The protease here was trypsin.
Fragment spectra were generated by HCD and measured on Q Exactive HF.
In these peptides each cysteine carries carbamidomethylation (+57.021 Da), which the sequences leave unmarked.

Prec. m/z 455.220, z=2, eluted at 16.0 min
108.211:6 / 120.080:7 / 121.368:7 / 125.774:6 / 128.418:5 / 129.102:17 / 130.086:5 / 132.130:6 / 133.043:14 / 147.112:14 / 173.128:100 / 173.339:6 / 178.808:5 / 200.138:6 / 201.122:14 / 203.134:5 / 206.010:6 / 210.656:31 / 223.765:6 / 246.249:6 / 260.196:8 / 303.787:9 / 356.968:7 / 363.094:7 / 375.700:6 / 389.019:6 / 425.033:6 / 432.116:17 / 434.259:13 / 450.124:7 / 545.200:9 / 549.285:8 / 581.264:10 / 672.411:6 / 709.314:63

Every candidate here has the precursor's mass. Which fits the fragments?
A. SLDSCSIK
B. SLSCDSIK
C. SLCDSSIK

Best fit: C
Matched b and y ions stand at 4 for A, 4 for B and 6 for C.

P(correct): 99%
Matched peaks: {"129.102": "y1-H2O", "130.086": "y1-NH3", "133.043": "imm C(cam)", "147.112": "y1", "173.128": "a2", "201.122": "b2", "260.196": "y2", "363.094": "int(CDS)", "434.259": "y4", "450.124": "int(CDSS)", "545.200": "b5-H2O", "549.285": "y5", "709.314": "y6"}